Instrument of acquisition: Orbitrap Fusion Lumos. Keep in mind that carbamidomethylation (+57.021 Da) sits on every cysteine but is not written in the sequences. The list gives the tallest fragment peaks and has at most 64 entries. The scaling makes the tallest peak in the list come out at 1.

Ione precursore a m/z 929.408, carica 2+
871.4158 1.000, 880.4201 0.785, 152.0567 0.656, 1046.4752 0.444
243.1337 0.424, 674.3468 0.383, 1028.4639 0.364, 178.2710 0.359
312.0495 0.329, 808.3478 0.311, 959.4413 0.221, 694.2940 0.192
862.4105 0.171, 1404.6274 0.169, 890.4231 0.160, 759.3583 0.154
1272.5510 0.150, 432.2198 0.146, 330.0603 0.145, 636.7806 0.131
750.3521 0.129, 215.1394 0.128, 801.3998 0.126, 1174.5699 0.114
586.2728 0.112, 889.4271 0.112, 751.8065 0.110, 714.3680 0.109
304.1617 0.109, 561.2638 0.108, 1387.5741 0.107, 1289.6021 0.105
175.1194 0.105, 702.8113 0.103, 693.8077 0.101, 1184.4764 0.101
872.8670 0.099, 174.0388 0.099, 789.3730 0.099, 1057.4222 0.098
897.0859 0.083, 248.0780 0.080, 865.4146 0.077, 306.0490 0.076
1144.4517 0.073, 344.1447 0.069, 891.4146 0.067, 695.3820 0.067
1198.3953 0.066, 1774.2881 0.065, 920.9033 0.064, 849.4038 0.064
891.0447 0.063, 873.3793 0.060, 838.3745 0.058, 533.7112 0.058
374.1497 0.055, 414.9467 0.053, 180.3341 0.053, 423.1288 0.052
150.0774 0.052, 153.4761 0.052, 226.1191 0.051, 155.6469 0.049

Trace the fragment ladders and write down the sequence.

The precursor ion (m/z 929.408, charge 2+) has a neutral mass of 1856.801 Da.

Here is the y series, read from the C-terminus and starting from water plus a proton (19.018):
y1 175.1194: +156.1016 = R
y2 304.1617: +129.0423 = E
y3 432.2198: +128.0581 = Q
y4 561.2638: +129.0440 = E
y5 674.3468: +113.0830 = L/I
y6 789.3730: +115.0262 = D
y7 890.4231: +101.0501 = T
y8 1057.4222: +166.9991 = S(+79.97)
y9 1144.4517: +87.0295 = S
y10 1272.5510: +128.0993 = K
y11 1387.5741: +115.0231 = D
Gap from the last y ion to MH+: 470.23 = an unresolved gap

Starting from a proton (1.007), the b series reads from the N-terminus:
b2 243.1337: +242.1264 = perhaps E + L/I, or K + N (order unknown)
b? 586.2728: +343.1391 = an unresolved gap
b? 714.3680: +128.0952 = K
b? 801.3998: +87.0318 = S
b? 1184.4764: +383.0766 = an unresolved gap

The complement of y 1387.5741 lies 228.11 from b 243.1337: perhaps D + L/I, or E + V, or M + P (order unknown)

Reading, N- to C-terminus: [gap 242.1264][gap 228.11]DKSS[+79.9663]TDLEQER (unresolved stretches are given as masses). Each L may be isoleucine.

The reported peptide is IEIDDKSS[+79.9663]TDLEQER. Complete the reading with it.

- IE: calculated 242.127, observed 242.1264
- ID: calculated 228.111, observed 228.11
The peptide's calculated mass is 1856.804 Da.

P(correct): 98%
Explained peaks: 175.1194 [y1], 304.1617 [y2], 432.2198 [y3], 561.2638 [y4], 674.3468 [y5], 789.3730 [y6], 890.4231 [y7], 1057.4222 [y8], 1144.4517 [y9], 1272.5510 [y10], 636.7806 [y10^2], 1387.5741 [y11], 694.2940 [y11^2], 751.8065 [y12^2], 808.3478 [y13^2], 872.8670 [y14^2], 243.1337 [b2], 586.2728 [b5], 714.3680 [b6], 801.3998 [b7], 1184.4764 [b10], 959.4413 [y8-H3PO4], 1046.4752 [y9-H3PO4], 1174.5699 [y10-H3PO4], 1289.6021 [y11-H3PO4], 1404.6274 [y12-H3PO4], 702.8113 [y12-H3PO4^2], 759.3583 [y13-H3PO4^2], 215.1394 [a2], 880.4201 [prec-H3PO4^2], 920.9033 [prec-NH3^2], 344.1447 [internal IDD], 873.3793 [y14^2 13C], 891.4146 [y7 13C]